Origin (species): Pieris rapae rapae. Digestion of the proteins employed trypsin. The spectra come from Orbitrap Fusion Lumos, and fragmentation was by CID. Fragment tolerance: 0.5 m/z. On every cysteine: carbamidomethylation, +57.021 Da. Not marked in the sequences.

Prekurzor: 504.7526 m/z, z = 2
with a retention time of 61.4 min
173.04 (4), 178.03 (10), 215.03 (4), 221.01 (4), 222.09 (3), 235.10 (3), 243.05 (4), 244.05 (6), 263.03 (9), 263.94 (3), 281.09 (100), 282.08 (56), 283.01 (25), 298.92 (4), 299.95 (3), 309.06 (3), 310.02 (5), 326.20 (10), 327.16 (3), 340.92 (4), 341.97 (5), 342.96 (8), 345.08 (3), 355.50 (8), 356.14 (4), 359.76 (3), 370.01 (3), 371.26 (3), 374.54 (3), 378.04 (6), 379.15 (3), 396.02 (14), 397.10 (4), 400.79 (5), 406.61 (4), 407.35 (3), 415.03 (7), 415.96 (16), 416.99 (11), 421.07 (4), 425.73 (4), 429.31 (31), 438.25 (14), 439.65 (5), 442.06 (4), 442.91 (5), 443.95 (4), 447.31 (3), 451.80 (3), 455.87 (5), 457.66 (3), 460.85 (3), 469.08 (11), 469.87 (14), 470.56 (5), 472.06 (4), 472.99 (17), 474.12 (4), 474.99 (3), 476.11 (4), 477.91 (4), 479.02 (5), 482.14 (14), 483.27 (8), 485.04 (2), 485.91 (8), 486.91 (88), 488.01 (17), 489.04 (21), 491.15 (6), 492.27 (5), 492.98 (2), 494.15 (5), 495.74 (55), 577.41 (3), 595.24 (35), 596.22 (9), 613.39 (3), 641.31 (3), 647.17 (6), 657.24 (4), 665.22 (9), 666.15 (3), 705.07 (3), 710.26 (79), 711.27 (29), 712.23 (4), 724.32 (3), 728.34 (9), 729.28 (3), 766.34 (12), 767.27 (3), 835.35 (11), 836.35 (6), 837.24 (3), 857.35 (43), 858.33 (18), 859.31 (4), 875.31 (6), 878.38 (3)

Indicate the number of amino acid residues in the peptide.
The peptide is 8 residues long.

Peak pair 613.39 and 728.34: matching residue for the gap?
The separation is 114.95, consistent with aspartate (D) at residue mass 115.03.

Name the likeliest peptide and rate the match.
EITRIDFD
Confidence: fairly confident

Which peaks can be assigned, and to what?
a2 (215.03) | b2 (243.05) | y2-H2O (263.03) | y2 (281.09) | b3-H2O (326.20) | y3 (396.02) | y3 isotope (397.10) | b7^2+ (438.25) | b4-H2O (482.14) | y4-H2O (491.15) | precursor-H2O^2+ (495.74) | b5-H2O (595.24) | b5-H2O isotope (596.22) | b5 (613.39) | y5 (665.22) | y5 isotope (666.15) | b6-H2O (710.26) | b6-H2O isotope (711.27) | b6 (728.34) | b6 isotope (729.28) | y6 (766.34) | y6 isotope (767.27) | b7-H2O (857.35) | b7-H2O isotope (858.33)

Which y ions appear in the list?
y2, y3, y5 and y6.